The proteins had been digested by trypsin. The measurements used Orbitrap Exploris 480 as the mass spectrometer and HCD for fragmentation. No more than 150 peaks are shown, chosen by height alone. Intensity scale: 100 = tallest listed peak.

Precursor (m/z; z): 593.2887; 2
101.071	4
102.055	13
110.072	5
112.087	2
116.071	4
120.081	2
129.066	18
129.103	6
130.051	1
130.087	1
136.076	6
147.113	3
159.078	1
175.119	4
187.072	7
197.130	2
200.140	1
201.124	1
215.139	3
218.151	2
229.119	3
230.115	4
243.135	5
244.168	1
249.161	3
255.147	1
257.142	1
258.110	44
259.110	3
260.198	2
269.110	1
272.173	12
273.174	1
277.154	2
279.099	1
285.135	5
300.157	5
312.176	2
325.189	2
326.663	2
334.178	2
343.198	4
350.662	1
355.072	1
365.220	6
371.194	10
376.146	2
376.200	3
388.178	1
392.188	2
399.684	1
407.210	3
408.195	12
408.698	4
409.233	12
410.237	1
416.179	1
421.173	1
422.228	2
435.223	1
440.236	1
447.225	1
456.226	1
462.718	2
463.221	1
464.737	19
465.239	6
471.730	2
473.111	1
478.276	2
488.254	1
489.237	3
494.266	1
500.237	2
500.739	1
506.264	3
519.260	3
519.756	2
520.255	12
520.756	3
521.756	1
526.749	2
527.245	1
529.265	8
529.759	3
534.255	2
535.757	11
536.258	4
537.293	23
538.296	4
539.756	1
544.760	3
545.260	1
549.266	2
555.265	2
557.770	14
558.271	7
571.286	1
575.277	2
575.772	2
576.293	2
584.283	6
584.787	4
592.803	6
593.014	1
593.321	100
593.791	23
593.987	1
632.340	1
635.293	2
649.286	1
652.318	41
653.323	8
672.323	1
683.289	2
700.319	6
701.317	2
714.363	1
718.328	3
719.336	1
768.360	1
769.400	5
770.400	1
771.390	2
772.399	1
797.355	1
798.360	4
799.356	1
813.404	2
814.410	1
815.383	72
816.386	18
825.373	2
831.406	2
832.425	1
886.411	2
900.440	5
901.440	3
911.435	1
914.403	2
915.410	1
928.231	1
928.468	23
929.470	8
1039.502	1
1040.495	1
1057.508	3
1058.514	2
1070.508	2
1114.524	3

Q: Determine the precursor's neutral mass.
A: Multiplying (m/z − 1.00728) by 2 gives a neutral mass of 1184.563 Da.

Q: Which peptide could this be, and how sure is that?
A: AGELYDQHRP
Reliability: 99%
Runners-up: n/a

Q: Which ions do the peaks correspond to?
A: [(815.38, "y6"), (258.11, "b3"), (652.32, "y5"), (928.47, "y7"), (537.29, "y4"), (464.74, "y7^2"), (816.39, "y6 M+1"), (129.07, "b2"), (557.77, "y9^2"), (102.06, "immonium E"), (409.23, "y3"), (408.20, "y6^2"), (272.17, "y2"), (535.76, "b9^2"), (371.19, "b4"), (653.32, "y5 M+1"), (929.47, "y7 M+1"), (558.27, "y9^2 M+1"), (187.07, "int. GE"), (465.24, "y7^2 M+1"), (584.28, "precursor-H2O^2"), (136.08, "immonium Y"), (300.16, "int. GEL"), (110.07, "immonium H"), (243.14, "int. EL"), (584.79, "precursor-H2O^2 M+1"), (101.07, "a2"), (343.20, "a4"), (230.12, "a3"), (536.26, "b9^2 M+1"), (538.30, "y4 M+1"), (116.07, "y1"), (798.36, "y6-NH3"), (408.70, "y6^2 M+1"), (249.16, "int. LY-CO"), (1057.51, "y8"), (215.14, "int. EL-CO"), (259.11, "b3 M+1"), (506.26, "a5"), (1114.52, "y9"), (914.40, "b8"), (635.29, "y5-NH3"), (886.41, "a8"), (534.26, "b5"), (422.23, "int. QHR"), (1058.51, "y8 M+1"), (277.15, "int. LY"), (526.75, "b9-H2O^2"), (326.66, "y5^2"), (1070.51, "b9"), (112.09, "immonium R-NH3"), (255.15, "y2-NH3"), (1039.50, "y8-H2O"), (649.29, "b6"), (410.24, "y3 M+1"), (159.08, "int. GE-CO"), (915.41, "b8 M+1"), (463.22, "int. GELY"), (279.10, "int. YD"), (527.25, "b9-NH3^2"), (911.44, "y7-NH3"), (399.68, "y6-NH3^2"), (456.23, "y7-NH3^2"), (273.17, "y2 M+1")]

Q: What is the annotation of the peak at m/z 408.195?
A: m/z 408.195 is identified as y6^2, representing the last 6 residues (YDQHRP), charge 2+.